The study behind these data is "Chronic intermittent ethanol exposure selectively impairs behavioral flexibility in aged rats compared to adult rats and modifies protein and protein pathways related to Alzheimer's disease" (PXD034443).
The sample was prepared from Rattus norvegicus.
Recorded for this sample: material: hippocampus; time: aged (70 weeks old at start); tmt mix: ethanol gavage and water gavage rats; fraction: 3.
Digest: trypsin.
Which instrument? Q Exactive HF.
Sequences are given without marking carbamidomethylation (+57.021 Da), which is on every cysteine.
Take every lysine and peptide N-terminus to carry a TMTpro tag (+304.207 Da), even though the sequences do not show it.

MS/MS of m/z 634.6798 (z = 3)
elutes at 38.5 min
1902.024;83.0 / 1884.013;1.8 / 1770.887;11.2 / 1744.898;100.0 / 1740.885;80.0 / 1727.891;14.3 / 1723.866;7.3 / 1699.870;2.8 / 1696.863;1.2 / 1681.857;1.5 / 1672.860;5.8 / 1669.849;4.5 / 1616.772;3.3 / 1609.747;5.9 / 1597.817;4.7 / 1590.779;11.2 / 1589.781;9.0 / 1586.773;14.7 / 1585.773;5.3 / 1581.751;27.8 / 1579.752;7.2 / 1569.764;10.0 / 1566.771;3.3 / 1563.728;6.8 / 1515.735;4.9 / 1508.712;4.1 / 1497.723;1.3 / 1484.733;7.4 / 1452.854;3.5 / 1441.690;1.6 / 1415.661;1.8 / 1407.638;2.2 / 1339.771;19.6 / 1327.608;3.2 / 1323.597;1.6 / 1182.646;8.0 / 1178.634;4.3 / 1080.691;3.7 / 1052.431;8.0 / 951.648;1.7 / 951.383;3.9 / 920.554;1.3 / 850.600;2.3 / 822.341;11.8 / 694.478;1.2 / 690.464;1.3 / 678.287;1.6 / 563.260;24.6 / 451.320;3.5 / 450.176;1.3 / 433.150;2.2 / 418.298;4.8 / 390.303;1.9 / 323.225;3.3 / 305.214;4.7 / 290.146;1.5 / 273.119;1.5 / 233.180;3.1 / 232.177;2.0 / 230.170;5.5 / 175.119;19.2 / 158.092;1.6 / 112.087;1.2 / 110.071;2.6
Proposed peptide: LKTEGSDLCDR (prob. 99%)
Formula: C67[13C]14H138N18[15N]4O27S
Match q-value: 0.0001
Source protein: Dolichyl-diphosphooligosaccharide--protein glycosyltransferase subunit 1 (Rpn1, P07153)
Protein positions: 535-545
Species: Rattus norvegicus
Precursor neutral mass: 1901.018 Da
Residues whose order the peaks leave open: G5-S6
Assigned peaks:
| m/z | ion |
|---|---|
| 112.087 | R-17 immonium |
| 158.092 | y1-17 |
| 175.119 | y1 |
| 273.119 | y2-17 |
| 290.146 | y2 |
| 305.214 | whole tag |
| 390.303 | a1 |
| 418.298 | b1 |
| 433.150 | y3-17 |
| 450.176 | y3 |
| 563.260 | y4 |
| 678.287 | y5 |
| 822.341 | y7 |
| 850.600 | b2 |
| 951.383 | y8 |
| 951.648 | b3 |
| 1052.431 | y9 |
| 1080.691 | b4 |
| 1339.771 | b7 |
| 1452.854 | b8 |
| 1484.733 | y10 |
| 1902.024 | prec |